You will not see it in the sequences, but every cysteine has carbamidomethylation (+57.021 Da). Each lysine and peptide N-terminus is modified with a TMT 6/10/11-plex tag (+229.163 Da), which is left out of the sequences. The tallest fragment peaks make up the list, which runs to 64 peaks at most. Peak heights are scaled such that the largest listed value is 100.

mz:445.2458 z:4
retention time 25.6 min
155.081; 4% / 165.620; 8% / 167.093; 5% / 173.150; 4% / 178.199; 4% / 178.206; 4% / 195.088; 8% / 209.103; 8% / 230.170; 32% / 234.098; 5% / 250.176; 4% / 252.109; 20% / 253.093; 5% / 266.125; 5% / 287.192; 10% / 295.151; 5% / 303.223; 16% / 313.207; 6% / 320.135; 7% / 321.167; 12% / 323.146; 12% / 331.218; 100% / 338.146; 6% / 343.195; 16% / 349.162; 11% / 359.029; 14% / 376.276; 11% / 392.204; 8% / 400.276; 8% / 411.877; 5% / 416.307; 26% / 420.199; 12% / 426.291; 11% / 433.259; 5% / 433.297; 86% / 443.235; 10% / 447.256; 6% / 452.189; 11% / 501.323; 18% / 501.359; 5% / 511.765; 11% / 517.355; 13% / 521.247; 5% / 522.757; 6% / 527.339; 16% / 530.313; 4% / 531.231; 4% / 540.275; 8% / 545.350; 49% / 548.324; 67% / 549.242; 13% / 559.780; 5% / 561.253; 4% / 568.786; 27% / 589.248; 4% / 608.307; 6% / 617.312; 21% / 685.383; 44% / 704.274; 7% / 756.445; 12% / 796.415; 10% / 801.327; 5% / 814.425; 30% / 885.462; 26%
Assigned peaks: 376.28 -> y1 +K | 433.30 -> y2 +G | 548.32 -> y3 +D | 685.38 -> y4 +H | 343.20 -> y4++ | 814.43 -> y5 +E | 885.46 -> y6 +A | 443.24 -> y6++ | 511.77 -> y7++ +H | 540.28 -> y8++ +G | 568.79 -> y9++ +G | 617.31 -> y10++ +P | 411.88 -> y10+++ | 331.22 -> b1 +T | 545.35 -> b3 +LT | 756.45 -> b6 +PGG | 447.26 -> b7++ +H | 530.31 -> y3-H2O | 796.42 -> y5-H2O | 559.78 -> y9-H2O++ | 608.31 -> y10-H2O++ | 426.29 -> b2-H2O | 527.34 -> b3-H2O | 303.22 -> a1 | 416.31 -> a2 | 517.36 -> a3 | 155.08 -> internal PG | 167.09 -> internal GH-CO | 195.09 -> internal GH | 209.10 -> internal HA | 252.11 -> internal GGH | 253.09 -> internal HD | 266.13 -> internal GHA | 320.14 -> internal HAE-H2O | 323.15 -> internal GGHA | 338.15 -> internal HAE | 349.16 -> internal PGGH | 420.20 -> internal PGGHA | 549.24 -> internal PGGHAE | 230.17 -> intact tag
Potential peptides:
#1 TLTPGGHAEHDGK - 99%
Modified residues: only the fixed ones; Formula: C71[13C]8H126N20[15N]2O24; Calculated mass: 1776.9524 Da; Source protein: Cysteine-rich protein 2 (Crip2, Q9DCT8); Position in protein: 38-50; Species: Mus musculus; Observed mass: 1776.954 Da; Stretches of unproven order: L2-T3

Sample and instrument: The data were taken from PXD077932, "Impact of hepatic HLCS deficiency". Species: Mus musculus. The sample: run type: fraction series; material: liver; genotype: Hlcs floxed; time: 24 h fasted; tmt mix: eGFP-injected control and iCre-injected Hlcs liver knockout; fraction: 14. Enzyme used for proteolysis: trypsin. Fragmentation: HCD; instrument: Orbitrap Fusion Lumos.